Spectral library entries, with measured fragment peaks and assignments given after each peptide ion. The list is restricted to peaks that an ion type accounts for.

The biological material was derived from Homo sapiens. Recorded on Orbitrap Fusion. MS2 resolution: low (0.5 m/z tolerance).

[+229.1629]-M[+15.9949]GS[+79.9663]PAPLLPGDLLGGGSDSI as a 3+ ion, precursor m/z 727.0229
BEGIN PEAKS
  219.21[21] [y2+]
  433.88[16] [b2+ or b6++]
  478.17[7] [y5+]
  503.20[46] [b3-H3PO4+]
  504.07[9] [b3-H3PO4+ isotope]
  592.21[12] [y7+]
  600.20[8] [b4-H3PO4+]
  671.22[19] [b5-H3PO4+]
  694.42[28] [parent-H3PO4+++]
  705.28[27] [y8+]
  706.46[13] [y8+ isotope]
  769.20[100] [b5+]
  770.24[12] [b5+ isotope]
  881.40[14] [b7-H3PO4+]
  979.35[24] [b7+]
  994.36[21] [b8-H3PO4+]
  1087.36[19] [y12+]
  1088.29[6] [y12+ isotope]
  1092.37[24] [b8+]
  1093.30[7] [b8+ isotope]
END PEAKS
Estimated probability: 0.99

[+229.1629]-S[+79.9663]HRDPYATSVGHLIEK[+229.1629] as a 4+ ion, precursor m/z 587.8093
BEGIN PEAKS
  345.72[18] [b3++]
  354.22[49] [b4-H3PO4++]
  376.21[20] [y1+]
  377.27[7] [y1+ isotope]
  397.17[4] [b1+]
  403.22[44] [b4++ or b5-H3PO4++]
  505.21[33] [y2+]
  507.44[37] [b12-H3PO4+++]
  540.03[100] [b12+++]
  577.56[41] [b13+++]
  615.52[26] [b14+++]
  618.29[57] [y3+]
  651.67[30] [y15+++]
  658.39[20] [b15+++]
  691.96[40] [b11-H3PO4++]
  731.53[28] [y4+]
  741.06[27] [b11++]
  763.47[14] [y12-H2O++]
  772.73[81] [y12++]
  809.68[11] [b12++]
  830.24[17] [y13++]
END PEAKS
Estimated probability: 0.99

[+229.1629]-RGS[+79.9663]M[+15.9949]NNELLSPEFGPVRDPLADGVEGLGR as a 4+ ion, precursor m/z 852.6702
BEGIN PEAKS
  402.17[7] [y4+]
  508.63[9] [b7-H3PO4++]
  512.28[7] [b3-H3PO4+]
  565.33[18] [b8-H3PO4++]
  582.35[12] [a3+]
  614.35[32] [b8++]
  622.03[10] [b9-H3PO4++]
  661.29[15] [y19+++]
  665.37[9] [b10-H3PO4++]
  670.95[33] [b9++]
  687.32[46] [y7+]
  688.29[14] [y7+ isotope]
  714.30[11] [b10++ or b11-H3PO4++]
  775.86[29] [y15++ or b18+++]
  778.54[11] [b12-H3PO4++]
  804.65[19] [y16++]
  836.88[100] [b21-H3PO4+++]
  878.04[30] [y17++]
  907.99[17] [b22+++]
  942.66[5] [y18++]
  985.36[6] [b6+]
  991.46[81] [y19++]
  1034.38[35] [y20++]
  1083.53[33] [y11+]
  1084.50[15] [y11+ isotope]
  1091.30[76] [y21++]
  1147.69[35] [y22++]
  1212.23[17] [y23++]
  1269.30[8] [y24++]
END PEAKS
Estimated probability: 0.99

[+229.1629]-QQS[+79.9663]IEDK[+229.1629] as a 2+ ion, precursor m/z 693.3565
BEGIN PEAKS
  330.20[9] [a1+]
  358.15[28] [b1+]
  376.21[100] [y1+]
  377.23[2] [y1+ isotope]
  458.15[4] [a2+]
  486.23[30] [b2+]
  487.21[2] [b2+ isotope]
  491.19[20] [y2+]
  555.22[28] [b3-H3PO4+]
  556.20[2] [b3-H3PO4+ isotope]
  602.27[2] [y3-H2O+]
  620.22[19] [y3+]
  621.20[6] [y3+ isotope]
  653.31[48] [b3+]
  668.31[17] [b4-H3PO4+]
  669.24[1] [b4-H3PO4+ isotope]
  684.37[65] [parent-H2O++]
  733.39[27] [y4+]
  797.35[14] [b5-H3PO4+]
  802.43[35] [y5-H3PO4+]
  803.40[1] [y5-H3PO4+ isotope]
  895.28[9] [b5+]
  900.30[5] [y5+]
  912.39[88] [b6-H3PO4+]
  913.33[22] [b6-H3PO4+ isotope]
  930.41[40] [y6-H3PO4+]
  1010.32[31] [b6+]
END PEAKS
Estimated probability: 0.99